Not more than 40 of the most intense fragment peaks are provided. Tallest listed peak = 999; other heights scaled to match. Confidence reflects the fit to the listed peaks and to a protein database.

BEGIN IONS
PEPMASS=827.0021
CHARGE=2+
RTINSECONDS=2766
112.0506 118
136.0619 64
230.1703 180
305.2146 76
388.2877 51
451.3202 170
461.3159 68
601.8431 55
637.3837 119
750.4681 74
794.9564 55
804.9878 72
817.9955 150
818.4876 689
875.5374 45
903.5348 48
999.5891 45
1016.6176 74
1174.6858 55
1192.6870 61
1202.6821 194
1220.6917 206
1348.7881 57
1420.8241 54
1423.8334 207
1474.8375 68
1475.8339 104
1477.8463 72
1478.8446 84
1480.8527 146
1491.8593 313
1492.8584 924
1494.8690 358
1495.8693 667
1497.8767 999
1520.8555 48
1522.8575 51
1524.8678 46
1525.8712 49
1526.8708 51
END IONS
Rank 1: [TMTpro]-RTQNVLGEK[TMTpro] 98%
Modifications: a TMTpro tag on the N-terminus and a TMTpro tag on K9 | Molecular formula: C59[13C]14H127N17[15N]4O21 | Precursor error: +1.8 ppm | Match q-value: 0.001 | Taxon: Homo sapiens | Termini: one end was not made by the enzyme
Peaks accounted for: parent-NH3(2+) at 818.4876, b8 at 1202.6821, y1 at 451.3202, parent-H2O(2+) at 817.9955, y3 at 637.3837, whole tag at 305.2146, b6 at 1016.6176, y4 at 750.4681, b1 at 461.3159, y8 at 1192.6870, y8-H2O at 1174.6858, b8(2+) at 601.8431, b5 at 903.5348, a5 at 875.5374, b6-NH3 at 999.5891

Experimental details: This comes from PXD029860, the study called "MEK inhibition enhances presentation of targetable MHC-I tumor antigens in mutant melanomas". This one is from Homo sapiens. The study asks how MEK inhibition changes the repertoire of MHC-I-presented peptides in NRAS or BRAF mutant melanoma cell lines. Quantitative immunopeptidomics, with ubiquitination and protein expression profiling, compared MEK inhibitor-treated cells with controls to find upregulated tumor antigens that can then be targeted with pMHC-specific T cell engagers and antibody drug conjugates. The sample: strain: SK-MEL-2; material: melanoma cells. Digestion protease: trypsin. Data were collected with HCD fragmentation on Orbitrap Exploris 480.